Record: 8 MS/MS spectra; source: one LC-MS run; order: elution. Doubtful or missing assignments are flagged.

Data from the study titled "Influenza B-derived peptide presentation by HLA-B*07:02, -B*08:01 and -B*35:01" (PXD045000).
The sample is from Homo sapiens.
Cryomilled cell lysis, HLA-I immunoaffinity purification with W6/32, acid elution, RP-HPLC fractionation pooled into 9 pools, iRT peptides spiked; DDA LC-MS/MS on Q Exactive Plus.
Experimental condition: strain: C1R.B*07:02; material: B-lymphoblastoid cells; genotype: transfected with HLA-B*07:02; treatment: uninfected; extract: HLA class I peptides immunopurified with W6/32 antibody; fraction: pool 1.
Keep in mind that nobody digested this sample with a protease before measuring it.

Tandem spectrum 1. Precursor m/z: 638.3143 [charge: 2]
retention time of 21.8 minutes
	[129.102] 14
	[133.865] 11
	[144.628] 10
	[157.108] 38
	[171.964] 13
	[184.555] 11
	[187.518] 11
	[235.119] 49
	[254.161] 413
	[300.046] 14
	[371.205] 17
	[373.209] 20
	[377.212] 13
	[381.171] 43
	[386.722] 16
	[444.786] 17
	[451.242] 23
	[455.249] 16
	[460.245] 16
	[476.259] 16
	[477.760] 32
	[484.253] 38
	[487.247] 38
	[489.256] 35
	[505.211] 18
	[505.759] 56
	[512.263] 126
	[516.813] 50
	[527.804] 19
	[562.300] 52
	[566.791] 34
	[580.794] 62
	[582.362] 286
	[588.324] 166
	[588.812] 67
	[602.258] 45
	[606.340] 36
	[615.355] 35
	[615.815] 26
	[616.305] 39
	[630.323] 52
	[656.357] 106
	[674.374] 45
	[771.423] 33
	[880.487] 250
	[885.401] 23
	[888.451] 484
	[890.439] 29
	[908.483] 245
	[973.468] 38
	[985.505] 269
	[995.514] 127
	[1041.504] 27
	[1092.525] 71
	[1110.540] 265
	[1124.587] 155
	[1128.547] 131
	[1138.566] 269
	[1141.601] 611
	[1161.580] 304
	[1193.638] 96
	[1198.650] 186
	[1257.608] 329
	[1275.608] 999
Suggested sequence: unknown

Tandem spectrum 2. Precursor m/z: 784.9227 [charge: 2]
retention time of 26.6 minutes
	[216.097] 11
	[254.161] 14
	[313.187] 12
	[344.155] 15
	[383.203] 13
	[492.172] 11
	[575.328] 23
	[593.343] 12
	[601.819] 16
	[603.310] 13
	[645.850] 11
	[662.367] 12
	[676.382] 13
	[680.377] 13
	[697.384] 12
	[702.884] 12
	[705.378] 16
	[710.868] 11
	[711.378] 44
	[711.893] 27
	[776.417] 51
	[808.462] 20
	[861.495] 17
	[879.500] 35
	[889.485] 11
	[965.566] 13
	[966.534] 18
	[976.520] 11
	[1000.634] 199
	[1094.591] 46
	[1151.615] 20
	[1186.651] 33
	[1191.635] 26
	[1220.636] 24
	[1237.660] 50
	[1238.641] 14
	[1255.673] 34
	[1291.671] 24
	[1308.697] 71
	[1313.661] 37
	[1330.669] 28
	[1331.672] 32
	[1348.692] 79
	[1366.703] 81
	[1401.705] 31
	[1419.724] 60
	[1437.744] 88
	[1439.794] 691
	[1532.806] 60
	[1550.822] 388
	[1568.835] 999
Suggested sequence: no peptide assigned

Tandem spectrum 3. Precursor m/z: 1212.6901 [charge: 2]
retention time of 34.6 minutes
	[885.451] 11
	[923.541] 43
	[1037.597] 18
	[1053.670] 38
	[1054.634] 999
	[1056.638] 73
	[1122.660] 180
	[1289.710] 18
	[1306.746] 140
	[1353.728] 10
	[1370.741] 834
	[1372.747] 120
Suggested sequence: not identified

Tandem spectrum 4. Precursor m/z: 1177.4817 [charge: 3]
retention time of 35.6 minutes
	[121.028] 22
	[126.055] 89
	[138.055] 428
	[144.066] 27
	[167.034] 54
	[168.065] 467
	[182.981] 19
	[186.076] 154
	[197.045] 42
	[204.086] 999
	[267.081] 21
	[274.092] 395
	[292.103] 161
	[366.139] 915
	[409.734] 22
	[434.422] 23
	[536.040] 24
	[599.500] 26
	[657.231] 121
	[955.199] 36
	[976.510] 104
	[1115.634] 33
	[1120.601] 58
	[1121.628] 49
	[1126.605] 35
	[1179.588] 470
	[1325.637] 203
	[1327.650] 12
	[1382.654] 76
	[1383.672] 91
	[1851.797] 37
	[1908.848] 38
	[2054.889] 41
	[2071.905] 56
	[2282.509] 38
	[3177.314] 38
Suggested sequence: unknown

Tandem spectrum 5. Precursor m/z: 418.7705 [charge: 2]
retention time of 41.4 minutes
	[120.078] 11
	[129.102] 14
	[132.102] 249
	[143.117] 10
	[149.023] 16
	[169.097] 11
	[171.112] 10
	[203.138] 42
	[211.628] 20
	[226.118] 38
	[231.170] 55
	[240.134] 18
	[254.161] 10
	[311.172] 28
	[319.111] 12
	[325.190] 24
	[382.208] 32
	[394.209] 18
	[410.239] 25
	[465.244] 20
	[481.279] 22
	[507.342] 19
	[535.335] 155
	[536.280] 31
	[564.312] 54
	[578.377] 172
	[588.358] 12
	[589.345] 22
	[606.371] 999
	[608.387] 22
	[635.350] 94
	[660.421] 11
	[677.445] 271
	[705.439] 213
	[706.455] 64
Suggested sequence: RPAPLAVL - fairly high
PTMs: none
Monoisotopic mass: 835.5280 Da
Mass error: -1.8 ppm
Assignments:
132.10  y1
143.12  int(AV-CO)
169.10  int(PA)
171.11  int(AV)
211.63  b4(2+)
231.17  y2
254.16  b2
507.34  a5
535.34  b5
578.38  a6
588.36  b6-H2O
589.35  b6-NH3
606.37  b6
677.45  a7
705.44  b7

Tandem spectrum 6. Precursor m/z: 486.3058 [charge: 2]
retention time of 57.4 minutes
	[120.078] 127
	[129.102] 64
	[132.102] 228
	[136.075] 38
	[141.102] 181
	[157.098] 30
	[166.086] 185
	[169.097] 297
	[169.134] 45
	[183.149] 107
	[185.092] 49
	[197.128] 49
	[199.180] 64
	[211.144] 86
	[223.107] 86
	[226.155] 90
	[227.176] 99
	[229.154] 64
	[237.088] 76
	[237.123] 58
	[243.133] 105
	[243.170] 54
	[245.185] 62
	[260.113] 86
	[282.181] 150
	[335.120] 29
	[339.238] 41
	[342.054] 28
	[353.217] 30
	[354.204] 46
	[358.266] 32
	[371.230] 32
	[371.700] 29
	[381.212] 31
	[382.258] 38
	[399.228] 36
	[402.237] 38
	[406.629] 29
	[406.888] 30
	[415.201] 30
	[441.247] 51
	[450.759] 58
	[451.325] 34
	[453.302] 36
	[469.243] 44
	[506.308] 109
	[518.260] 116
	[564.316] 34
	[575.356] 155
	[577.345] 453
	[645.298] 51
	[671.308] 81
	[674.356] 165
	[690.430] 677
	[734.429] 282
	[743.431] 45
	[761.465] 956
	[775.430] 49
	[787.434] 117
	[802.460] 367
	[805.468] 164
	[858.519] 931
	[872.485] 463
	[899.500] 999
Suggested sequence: LPALAFRAL - high
PTMs: none
Monoisotopic mass: 970.5964 Da
Mass error: +0.7 ppm
Assignments:
132.10  y1
141.10  int(PA-CO)
169.10  int(PA)
183.15  a2
211.14  b2
282.18  b3
353.22  int(PALA)
506.31  y4
577.35  y5
690.43  y6
761.47  y7
858.52  y8

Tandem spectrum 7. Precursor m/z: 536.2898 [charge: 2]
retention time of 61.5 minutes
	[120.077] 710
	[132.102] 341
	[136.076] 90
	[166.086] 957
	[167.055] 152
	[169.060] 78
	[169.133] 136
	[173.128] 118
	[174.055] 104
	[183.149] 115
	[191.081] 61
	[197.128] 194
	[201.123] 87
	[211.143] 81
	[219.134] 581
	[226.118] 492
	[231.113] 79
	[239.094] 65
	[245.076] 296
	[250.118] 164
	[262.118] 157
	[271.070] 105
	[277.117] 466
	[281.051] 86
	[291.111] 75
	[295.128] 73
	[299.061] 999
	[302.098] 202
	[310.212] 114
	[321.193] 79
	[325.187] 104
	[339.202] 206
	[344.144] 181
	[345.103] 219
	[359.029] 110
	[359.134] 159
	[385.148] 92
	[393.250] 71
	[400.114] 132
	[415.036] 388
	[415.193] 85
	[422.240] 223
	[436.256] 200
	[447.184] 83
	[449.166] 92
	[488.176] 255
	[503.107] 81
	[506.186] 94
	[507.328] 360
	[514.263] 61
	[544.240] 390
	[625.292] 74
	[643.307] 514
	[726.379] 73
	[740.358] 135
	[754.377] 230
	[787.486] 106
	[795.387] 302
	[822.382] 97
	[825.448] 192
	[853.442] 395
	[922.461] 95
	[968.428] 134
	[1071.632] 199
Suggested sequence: VPPGYEPISL - fairly high
PTMs: none
Monoisotopic mass: 1070.5648 Da
Mass error: +0.2 ppm
Assignments:
132.10  y1
136.08  immonium Y
169.13  a2
197.13  b2
201.12  y2-H2O
219.13  y2
447.18  int(PGYE)
514.26  b5
544.24  int(PPGYE)
625.29  b6-H2O
643.31  b6
740.36  b7
825.45  a8
853.44  b8
922.46  b9-H2O

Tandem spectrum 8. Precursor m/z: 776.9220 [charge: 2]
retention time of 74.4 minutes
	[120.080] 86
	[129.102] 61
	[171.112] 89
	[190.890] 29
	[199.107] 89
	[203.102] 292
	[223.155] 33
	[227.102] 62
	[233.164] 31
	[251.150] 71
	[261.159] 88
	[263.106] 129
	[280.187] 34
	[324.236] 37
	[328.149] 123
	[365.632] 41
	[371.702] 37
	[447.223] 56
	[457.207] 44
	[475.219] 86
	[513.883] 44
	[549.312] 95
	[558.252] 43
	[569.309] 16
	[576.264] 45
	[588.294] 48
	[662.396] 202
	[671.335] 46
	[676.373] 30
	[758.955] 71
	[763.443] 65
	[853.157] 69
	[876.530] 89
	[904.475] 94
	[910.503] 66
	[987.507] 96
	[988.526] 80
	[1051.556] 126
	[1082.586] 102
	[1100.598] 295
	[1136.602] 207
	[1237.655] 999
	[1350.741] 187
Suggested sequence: not identified